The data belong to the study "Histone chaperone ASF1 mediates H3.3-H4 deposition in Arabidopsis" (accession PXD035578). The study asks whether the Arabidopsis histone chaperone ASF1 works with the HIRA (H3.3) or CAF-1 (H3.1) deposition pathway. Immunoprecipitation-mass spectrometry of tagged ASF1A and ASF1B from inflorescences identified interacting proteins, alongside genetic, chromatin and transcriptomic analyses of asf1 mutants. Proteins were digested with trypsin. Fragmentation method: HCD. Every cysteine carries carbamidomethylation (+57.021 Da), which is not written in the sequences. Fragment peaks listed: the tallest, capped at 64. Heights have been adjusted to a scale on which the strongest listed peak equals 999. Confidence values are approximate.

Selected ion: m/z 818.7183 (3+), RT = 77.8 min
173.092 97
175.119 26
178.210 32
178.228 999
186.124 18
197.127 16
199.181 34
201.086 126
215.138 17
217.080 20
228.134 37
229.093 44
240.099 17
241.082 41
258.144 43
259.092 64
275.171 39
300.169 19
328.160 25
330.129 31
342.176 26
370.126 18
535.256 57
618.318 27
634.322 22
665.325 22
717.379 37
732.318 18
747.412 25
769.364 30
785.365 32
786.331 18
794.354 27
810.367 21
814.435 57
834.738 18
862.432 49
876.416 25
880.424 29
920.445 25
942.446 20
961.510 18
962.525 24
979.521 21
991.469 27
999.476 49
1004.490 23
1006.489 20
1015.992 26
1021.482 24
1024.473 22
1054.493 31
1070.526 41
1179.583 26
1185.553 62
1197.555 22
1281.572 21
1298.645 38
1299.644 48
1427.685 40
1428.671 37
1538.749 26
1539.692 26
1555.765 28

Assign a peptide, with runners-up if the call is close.
AEEELNNVQEIDAHDIVMEQK
Assignment confidence: 99%

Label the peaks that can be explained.
275.171 (y2), 535.256 (y4), 634.322 (y5), 747.412 (y6), 862.432 (y7), 1070.526 (y9), 1185.553 (y10), 1298.645 (y11), 1427.685 (y12), 201.086 (b2), 330.129 (b3), 258.144 (y2-NH3), 769.364 (y13-H2O++), 876.416 (y15-NH3++), 1054.493 (y18-NH3++), 173.092 (a2), 328.160 (internal NNV), 342.176 (internal LNN), 1299.644 (y11 M+1)

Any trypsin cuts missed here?
The peptide contains none.

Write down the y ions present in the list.
y2, y4, y5, y6, y7, y9, y10, y11 and y12.

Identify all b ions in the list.
b2 and b3.

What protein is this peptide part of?
Nucleolar complex-associated protein 2 (NOC2, Q9ZPV5), residues 20 to 40 (not unique: other genes encoding it, 1).